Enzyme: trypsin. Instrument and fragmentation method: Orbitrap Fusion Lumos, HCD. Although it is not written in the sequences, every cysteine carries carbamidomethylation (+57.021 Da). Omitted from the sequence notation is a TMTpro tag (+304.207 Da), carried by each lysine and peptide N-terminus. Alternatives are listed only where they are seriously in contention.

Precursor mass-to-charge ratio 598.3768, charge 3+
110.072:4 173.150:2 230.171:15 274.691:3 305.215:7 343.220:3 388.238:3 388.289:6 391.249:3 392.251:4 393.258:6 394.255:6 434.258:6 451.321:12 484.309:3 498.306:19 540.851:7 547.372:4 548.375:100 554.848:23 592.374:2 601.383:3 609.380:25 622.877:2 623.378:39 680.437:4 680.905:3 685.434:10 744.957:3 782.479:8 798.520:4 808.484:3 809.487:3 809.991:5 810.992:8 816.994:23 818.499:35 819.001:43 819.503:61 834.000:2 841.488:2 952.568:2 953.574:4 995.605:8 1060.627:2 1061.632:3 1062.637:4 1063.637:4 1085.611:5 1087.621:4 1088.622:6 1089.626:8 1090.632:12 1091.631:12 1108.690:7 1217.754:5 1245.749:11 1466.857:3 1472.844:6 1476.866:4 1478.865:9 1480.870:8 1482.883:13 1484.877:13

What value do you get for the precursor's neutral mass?
Multiplying (m/z − 1.00728) by 3 gives a neutral mass of 1792.109 Da.

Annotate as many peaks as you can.
Imm-H 110.07 | y2++ 274.69 | cleaved tag 305.22 | y3++ 343.22 | y4-NH3++ 391.25 | b1+ 434.26 | y1+ 451.32 | b3++ 498.31 | y2+ 548.38 | b4++ 554.85 | precursor-H2O+++ 592.37 | b5++ 623.38 | y6++ 680.44 | y3+ 685.43 | y4+ 798.52 | b3+ 995.61 | b4+ 1108.69 | a5+ 1217.75 | b5+ 1245.75

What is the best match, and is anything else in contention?
* EKELHPK [confident, 99%]

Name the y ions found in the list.
y1, y2, y3, y4 and y6.

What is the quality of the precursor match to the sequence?
The error is +3.2 ppm relative to the theoretical m/z of 598.3749.

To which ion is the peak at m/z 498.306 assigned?
The signal at m/z 498.306 is annotated b3++: the first 3 residues (EKE), charge 2+.